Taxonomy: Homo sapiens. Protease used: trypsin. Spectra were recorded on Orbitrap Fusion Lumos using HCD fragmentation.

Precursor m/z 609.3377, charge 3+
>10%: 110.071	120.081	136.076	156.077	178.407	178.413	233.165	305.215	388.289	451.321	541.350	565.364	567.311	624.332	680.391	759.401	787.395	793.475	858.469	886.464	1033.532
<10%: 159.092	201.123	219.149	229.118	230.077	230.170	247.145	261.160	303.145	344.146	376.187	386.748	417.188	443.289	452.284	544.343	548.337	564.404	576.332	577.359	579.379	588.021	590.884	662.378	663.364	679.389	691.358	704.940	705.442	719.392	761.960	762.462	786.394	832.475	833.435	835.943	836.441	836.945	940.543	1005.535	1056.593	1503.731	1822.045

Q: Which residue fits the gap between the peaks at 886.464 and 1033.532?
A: The distance between the peaks is 147.068, which fits the residue mass of phenylalanine (F), 147.068.

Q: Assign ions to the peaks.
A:
451.321,y1
565.364,y2
680.391,y3
793.475,y4
940.543,y5
452.284,b1
567.311,b2
624.332,b3
787.395,b4
886.464,b5
1033.532,b6
548.337,y2-17
662.378,y3-18
663.364,y3-17
759.401,a4
858.469,a5
1005.535,a6
201.123,int LD-28
219.149,int VF-28
229.118,int LD
230.077,int DN
233.165,int FL-28
247.145,int VF
261.160,int FL
376.187,int FLD
120.081,Imm-F
136.076,Imm-Y
305.215,intact tag

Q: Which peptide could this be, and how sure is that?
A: [TMTpro]-FDGYVFLDNK[TMTpro] (prob. 99%)

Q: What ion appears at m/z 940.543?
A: The ion observed at m/z 940.543 is y5. It represents the last 5 residues (FLDNK), charge 1+.

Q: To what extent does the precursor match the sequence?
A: Against the calculated m/z of 609.3375, the error is +0.3 ppm.